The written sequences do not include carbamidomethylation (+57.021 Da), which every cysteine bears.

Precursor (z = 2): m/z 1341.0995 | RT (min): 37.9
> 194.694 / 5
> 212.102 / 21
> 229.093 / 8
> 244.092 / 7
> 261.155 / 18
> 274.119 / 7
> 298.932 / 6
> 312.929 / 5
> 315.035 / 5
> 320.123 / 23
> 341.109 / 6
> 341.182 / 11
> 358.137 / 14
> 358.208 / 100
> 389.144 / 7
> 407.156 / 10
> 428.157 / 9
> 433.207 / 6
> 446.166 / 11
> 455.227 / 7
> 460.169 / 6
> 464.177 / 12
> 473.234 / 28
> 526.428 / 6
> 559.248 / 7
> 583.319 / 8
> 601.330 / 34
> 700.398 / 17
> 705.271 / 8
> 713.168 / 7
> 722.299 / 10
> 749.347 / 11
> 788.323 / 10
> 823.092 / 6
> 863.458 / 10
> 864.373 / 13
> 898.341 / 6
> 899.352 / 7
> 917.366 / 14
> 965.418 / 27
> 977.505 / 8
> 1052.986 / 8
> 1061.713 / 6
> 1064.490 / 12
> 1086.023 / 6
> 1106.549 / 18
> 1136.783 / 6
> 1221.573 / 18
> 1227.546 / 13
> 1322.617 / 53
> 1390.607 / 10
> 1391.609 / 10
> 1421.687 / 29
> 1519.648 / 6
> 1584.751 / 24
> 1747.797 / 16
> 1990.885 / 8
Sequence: GSFGDLNNEYYVTDENYVKDPNK
Confidence in the match: confident
PTMs: none
Precursor error: -3.2 ppm
Backbone bonds with an ion: 14 of 22
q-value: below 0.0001
From protein: TonB-dependent receptor (Fjoh_4785, A5FAJ0)
Protein positions: 448-470
Taxon: Flavobacterium johnsoniae
Neutral mass: 2680.184 Da
Assigned peaks: 261.155 (y2+); 358.208 (y3+); 473.234 (y4+); 601.330 (y5+); 700.398 (y6+); 863.458 (y7+); 977.505 (y8+); 1106.549 (y9+); 1221.573 (y10+); 1322.617 (y11+); 1421.687 (y12+); 1584.751 (y13+); 1990.885 (y16+); 464.177 (b5+); 341.182 (y3-NH3+); 455.227 (y4-H2O+); 583.319 (y5-H2O+); 274.119 (b3-H2O+); 446.166 (b5-H2O+); 559.248 (b6-H2O+); 788.323 (b8-NH3+); 917.366 (b9-NH3+); 212.102 (internal PN); 229.093 (internal NN); 244.092 (internal NE); 320.123 (internal FGD); 358.137 (internal NNE); 389.144 (internal NEY-H2O); 407.156 (internal NEY); 433.207 (internal FGDL); 460.169 (internal TDEN)

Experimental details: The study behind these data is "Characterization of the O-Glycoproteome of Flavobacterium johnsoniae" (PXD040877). Sample: Flavobacterium johnsoniae UW101. Protein cleavage by trypsin. The experiment used Orbitrap Fusion Lumos as its mass spectrometer.